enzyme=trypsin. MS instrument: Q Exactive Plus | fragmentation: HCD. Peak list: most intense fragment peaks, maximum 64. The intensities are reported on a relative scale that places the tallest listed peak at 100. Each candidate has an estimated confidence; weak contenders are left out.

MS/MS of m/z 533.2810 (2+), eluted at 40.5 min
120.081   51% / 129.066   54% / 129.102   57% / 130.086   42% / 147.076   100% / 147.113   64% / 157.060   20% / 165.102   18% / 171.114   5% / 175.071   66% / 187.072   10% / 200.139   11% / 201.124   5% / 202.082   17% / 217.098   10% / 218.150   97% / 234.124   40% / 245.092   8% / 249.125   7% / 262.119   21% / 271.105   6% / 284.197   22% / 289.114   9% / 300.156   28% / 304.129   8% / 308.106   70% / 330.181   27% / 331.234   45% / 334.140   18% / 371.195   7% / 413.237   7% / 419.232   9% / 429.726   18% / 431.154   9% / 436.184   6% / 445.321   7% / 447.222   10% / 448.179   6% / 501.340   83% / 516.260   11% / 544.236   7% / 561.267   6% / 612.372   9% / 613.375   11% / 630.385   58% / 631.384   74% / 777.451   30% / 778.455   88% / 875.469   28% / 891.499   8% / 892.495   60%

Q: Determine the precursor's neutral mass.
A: 1064.547 Da, i.e. (m/z − 1.00728) × 2.

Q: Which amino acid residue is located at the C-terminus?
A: Lysine, symbol K.

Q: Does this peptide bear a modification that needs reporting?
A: No, none.

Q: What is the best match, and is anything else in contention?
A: SSNFEGLIAK, 99%

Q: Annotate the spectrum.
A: immonium F (120.08); y1-H2O (129.10); y1-NH3 (130.09); a2 (147.08); y1 (147.11); b2-H2O (157.06); internal-GL (171.11); b2 (175.07); internal-EG (187.07); y2-H2O (200.14); y2-NH3 (201.12); internal-SN (202.08); y2 (218.15); internal-NF-CO (234.12); internal-NF (262.12); b3-H2O (271.11); internal-GLI (284.20); b3 (289.11); internal-EGL (300.16); y3 (331.23); internal-FEG (334.14); internal-EGLI (413.24); b4 (436.18); internal-FEGL (447.22); internal-NFEG (448.18); y5 (501.34); y6-H2O (612.37); y6 (630.39); y7 (777.45); y8 (891.50)

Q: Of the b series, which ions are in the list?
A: b2, b3 and b4.